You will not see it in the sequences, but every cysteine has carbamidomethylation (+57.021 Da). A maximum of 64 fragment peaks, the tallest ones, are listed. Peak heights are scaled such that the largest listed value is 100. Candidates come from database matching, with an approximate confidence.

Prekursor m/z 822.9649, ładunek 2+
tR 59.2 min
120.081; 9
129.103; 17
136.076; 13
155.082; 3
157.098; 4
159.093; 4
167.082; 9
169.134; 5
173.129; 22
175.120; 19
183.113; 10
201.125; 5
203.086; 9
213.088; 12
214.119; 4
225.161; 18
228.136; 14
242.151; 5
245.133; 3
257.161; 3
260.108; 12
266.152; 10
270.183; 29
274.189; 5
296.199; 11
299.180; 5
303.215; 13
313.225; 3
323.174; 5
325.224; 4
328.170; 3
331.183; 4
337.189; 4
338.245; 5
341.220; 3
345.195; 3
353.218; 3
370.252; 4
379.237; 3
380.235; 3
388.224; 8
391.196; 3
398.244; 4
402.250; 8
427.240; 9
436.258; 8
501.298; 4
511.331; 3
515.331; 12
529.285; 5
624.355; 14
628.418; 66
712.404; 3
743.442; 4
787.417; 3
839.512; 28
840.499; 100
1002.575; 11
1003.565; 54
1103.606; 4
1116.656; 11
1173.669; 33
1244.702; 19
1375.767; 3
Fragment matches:
175.12 → y1
274.19 → y2
402.25 → y3
515.33 → y4
628.42 → y5
743.44 → y6
840.50 → y7
1003.57 → y8
1116.66 → y9
1173.67 → y10
1244.70 → y11
1375.77 → y12
157.10 → b2
270.18 → b3
529.29 → b6
257.16 → y2-NH3
624.36 → b7-H2O
787.42 → b8-H2O
129.10 → a2
203.09 → int(MA)
213.09 → int(PN(+0.98))
228.14 → int(QV)
242.15 → int(IQ)
245.13 → int(LM)
260.11 → int(MAG)
341.22 → int(IQV)
136.08 → Imm-Y
Peptide candidates:
- GVLMAGLYPN(+0.98)LIQVR: very strong, 99%
Mods: deamidation on N10
Calculated mass: 1643.9069 Da
Share of listed intensity explained: 65%
Organism: Homo sapiens
Order not fixed by the main ion series: G1-V2

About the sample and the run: Taxonomy: Homo sapiens. Cleavage enzyme: trypsin. Fragmentation: HCD.